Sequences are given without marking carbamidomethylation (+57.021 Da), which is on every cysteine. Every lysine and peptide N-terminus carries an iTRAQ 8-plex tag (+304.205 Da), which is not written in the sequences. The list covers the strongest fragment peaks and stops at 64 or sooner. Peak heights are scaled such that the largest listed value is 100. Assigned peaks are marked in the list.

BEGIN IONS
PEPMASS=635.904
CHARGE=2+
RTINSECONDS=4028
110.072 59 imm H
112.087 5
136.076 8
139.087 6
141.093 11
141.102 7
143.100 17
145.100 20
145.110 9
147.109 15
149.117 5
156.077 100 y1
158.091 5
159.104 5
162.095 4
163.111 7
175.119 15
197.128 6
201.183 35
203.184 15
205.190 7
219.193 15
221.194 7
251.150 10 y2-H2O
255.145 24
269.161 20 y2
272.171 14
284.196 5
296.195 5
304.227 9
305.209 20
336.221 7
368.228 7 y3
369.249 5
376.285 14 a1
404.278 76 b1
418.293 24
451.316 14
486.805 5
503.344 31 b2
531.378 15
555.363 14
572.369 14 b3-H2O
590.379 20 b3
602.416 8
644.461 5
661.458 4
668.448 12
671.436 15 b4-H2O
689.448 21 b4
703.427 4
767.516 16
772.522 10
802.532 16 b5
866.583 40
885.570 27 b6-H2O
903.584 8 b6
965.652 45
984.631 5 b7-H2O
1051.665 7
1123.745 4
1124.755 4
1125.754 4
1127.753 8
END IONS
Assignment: VVSVLTVLH
Match confidence: firm
Mods: only the fixed ones
Formula: C52[13C]7H103N14[15N]O15
Monoisotopic mass: 1269.7963 Da
Bonds covered: 8 of 8
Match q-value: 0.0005
Neutral mass: 1269.793 Da
Peptide ends: one end was not made by the enzyme
Residues the ladder does not order: none

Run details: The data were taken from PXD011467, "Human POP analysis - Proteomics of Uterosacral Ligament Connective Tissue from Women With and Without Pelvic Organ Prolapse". Biological source: Homo sapiens. The protease used was trypsin. MS instrument: Q Exactive.